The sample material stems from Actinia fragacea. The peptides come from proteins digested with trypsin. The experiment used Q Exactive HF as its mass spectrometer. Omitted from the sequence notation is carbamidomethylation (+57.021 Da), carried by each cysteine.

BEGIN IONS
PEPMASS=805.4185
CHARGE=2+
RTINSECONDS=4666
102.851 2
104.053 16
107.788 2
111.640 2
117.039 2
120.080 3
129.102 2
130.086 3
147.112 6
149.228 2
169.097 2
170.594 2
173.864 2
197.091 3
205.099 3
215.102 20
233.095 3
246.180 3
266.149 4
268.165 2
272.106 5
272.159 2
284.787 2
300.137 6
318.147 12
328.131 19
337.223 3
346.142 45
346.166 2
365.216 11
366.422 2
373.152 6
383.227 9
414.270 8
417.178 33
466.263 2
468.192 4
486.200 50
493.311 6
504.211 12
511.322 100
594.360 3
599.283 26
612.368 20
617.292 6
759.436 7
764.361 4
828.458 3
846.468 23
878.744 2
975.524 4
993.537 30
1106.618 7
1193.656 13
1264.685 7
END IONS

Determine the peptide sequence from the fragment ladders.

The precursor is at m/z 805.4185, its charge is 2+, and its neutral mass is 1608.822 Da.

For the y series, read from the C-terminus and start from water plus a proton (19.018):
y1 147.112: +128.094 = K
y2 246.180: +99.068 = V
y4 414.270: +168.090 = a gap (could be A + P, in either order)
y5 511.322: +97.052 = P
y6 612.368: +101.046 = T
y7 759.436: +147.068 = F
y8 846.468: +87.032 = S
y9 993.537: +147.069 = F
y10 1106.618: +113.081 = L/I
y11 1193.656: +87.038 = S
y12 1264.685: +71.029 = A
Final y -> MH+: 345.14 = an unresolved gap

Starting from a proton (1.007), the b series reads from the N-terminus:
b2 215.102: +214.095 = a gap (could be D + V, in either order)
b3 346.142: +131.040 = M
b4 417.178: +71.036 = A
b5 504.211: +87.033 = S
b6 617.292: +113.081 = L/I
b7 764.361: +147.069 = F

These steps get as far as {214.095}MASLFSFTP{168.090}VK, leaving the gaps open. Each L may be isoleucine.

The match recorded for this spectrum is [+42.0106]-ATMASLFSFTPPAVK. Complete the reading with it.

[+42.0106]-AT weighs 214.095, for the gap of 214.095.
PA weighs 168.090, for the gap of 168.090.
Its calculated mass is 1608.822 Da, and the precursor gives 1608.822.

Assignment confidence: 99%
Peaks accounted for:
| m/z | ion |
|---|---|
| 104.053 | Imm-M |
| 120.080 | Imm-F |
| 129.102 | y1-H2O |
| 130.086 | y1-NH3 |
| 147.112 | y1 |
| 169.097 | PA internal |
| 197.091 | b2-H2O |
| 205.099 | TM-CO internal |
| 215.102 | b2 |
| 233.095 | TM internal |
| 246.180 | y2 |
| 266.149 | PPA internal |
| 268.165 | PAV internal |
| 272.159 | ASL internal |
| 318.147 | a3 |
| 328.131 | b3-H2O |
| 346.142 | b3 |
| 365.216 | PPAV internal |
| 414.270 | y4 |
| 417.178 | b4 |
| 486.200 | b5-H2O |
| 504.211 | b5 |
| 511.322 | y5 |
| 594.360 | y6-H2O |
| 599.283 | b6-H2O |
| 612.368 | y6 |
| 617.292 | b6 |
| 759.436 | y7 |
| 764.361 | b7 |
| 828.458 | y8-H2O |
| 846.468 | y8 |
| 975.524 | y9-H2O |
| 993.537 | y9 |
| 1106.618 | y10 |
| 1193.656 | y11 |
| 1264.685 | y12 |